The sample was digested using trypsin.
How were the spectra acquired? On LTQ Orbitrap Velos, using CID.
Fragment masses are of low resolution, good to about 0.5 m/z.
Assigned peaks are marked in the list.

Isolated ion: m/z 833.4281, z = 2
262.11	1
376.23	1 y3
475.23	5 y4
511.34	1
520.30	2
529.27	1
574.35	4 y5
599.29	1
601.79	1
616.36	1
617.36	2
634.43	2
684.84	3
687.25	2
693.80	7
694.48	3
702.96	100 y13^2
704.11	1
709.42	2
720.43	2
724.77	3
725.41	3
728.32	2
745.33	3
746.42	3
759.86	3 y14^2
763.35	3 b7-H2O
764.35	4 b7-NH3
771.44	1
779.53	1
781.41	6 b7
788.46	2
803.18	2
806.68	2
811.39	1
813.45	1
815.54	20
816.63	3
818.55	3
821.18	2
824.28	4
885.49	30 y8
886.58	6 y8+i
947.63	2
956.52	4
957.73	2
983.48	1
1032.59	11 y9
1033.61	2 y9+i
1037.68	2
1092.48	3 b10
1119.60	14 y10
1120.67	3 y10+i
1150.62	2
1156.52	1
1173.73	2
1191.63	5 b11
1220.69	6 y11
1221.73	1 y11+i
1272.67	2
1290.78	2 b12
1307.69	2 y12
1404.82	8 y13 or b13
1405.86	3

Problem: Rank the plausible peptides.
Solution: FNPSTSFPTLVVNDK
Reliability: 0.99
Alternative assignments: none found

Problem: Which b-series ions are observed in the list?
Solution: b7, b10, b11 and b12.

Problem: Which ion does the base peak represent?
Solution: m/z 702.96 is due to y13^2, that is, the last 13 residues (PSTSFPTLVVNDK), charge 2+.

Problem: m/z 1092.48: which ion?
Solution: That's b10 at m/z 1092.48, in other words the first 10 residues (FNPSTSFPTL), charge 1+.